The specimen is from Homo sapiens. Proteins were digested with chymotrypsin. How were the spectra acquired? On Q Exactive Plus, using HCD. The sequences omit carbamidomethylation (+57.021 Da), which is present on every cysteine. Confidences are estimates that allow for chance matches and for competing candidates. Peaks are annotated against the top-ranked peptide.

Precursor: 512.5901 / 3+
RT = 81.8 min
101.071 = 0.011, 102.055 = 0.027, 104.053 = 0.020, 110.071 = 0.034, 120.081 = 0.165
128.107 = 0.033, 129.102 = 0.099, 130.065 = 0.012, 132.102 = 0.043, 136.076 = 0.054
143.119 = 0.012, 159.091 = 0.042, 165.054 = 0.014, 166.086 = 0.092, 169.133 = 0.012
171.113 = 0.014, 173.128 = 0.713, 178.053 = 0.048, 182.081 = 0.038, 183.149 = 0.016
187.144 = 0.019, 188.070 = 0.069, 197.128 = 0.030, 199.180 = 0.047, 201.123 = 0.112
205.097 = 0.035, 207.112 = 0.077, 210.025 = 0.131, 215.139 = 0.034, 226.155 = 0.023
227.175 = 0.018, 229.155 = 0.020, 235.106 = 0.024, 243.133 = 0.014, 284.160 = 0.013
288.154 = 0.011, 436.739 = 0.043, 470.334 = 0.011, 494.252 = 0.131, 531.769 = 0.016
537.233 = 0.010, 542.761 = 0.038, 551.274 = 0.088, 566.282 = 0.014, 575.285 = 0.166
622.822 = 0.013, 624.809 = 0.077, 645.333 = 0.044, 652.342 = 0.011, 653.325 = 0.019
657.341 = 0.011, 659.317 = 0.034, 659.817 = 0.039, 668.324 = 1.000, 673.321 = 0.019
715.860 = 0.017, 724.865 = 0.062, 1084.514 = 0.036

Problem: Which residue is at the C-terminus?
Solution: Tryptophan [W].

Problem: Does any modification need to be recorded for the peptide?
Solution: Negative.

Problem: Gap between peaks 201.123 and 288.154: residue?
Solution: The residue matching the gap of 87.031 is serine (S), residue mass 87.032.

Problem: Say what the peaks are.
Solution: 205.097 [y1 +W], 551.274 [y9++], 624.809 [y10++ +F], 668.324 [y11++ +S], 724.865 [y12++ +L], 201.123 [b2 +SL], 288.154 [b3 +S], 622.822 [b11++], 1084.514 [y9-NH3], 542.761 [y9-NH3++], 659.317 [y11-H2O++], 659.817 [y11-NH3++], 715.860 [y12-H2O++], 173.128 [a2], 207.112 [internal SF-CO], 235.106 [internal SF], 120.081 [immonium F], 159.091 [immonium W]

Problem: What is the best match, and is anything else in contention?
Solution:
#1 SLSFPIRRDDGSW (high, 99%)

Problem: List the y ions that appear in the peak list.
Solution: y1, y9, y10, y11 and y12.

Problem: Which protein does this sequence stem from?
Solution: Glutamate dehydrogenase 2, mitochondrial (GLUD2, P49448), residues 117 to 129 (other genes whose proteins hold it: 1).